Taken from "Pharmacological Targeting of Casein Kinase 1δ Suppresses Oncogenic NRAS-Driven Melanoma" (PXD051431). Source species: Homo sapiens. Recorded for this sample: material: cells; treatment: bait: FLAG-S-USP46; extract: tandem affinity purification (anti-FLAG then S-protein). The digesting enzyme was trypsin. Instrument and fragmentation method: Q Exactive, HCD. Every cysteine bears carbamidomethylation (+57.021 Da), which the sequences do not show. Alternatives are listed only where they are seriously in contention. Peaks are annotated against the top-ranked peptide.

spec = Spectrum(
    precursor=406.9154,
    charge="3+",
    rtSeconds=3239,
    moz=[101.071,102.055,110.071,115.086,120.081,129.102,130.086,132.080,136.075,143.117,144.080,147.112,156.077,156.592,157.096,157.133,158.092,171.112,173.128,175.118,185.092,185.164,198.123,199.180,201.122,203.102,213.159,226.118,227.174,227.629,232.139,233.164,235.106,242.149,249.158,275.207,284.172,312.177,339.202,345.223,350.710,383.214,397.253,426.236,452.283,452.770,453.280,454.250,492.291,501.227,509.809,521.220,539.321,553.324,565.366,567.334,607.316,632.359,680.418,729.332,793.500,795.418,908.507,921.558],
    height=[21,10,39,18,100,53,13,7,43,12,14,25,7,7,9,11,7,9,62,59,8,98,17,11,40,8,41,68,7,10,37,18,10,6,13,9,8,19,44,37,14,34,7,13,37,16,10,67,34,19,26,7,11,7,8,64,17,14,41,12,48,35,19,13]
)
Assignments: 175.12 (y1 +R), 312.18 (y2 +H), 156.59 (y2++), 383.21 (y3 +A), 454.25 (y4 +A), 227.63 (y4++), 567.33 (y5 +L), 284.17 (y5++), 680.42 (y6 +L), 793.50 (y7 +L), 397.25 (y7++), 921.56 (y8 +Q), 509.81 (y9++ +P), 553.32 (y10++ +S), 201.12 (b2 +IS), 426.24 (b4 +PQ), 539.32 (b5 +L), 158.09 (y1-NH3), 452.77 (y8-NH3++), 173.13 (a2), 339.20 (int. PQL), 452.28 (int. PQLL), 565.37 (int. PQLLL), 101.07 (imm. Q), 110.07 (imm. H)
Candidate sequences: {"ISPQLLLAAHR": "99%"}
Mods: none; Formula: C55H95N17O14; Monoisotopic mass: 1217.7244 Da; Precursor error: -0.1 ppm; Matched intensity: 44%; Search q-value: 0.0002; Species: Homo sapiens; Neutral mass: 1217.724 Da; Order not fixed by the main ion series: none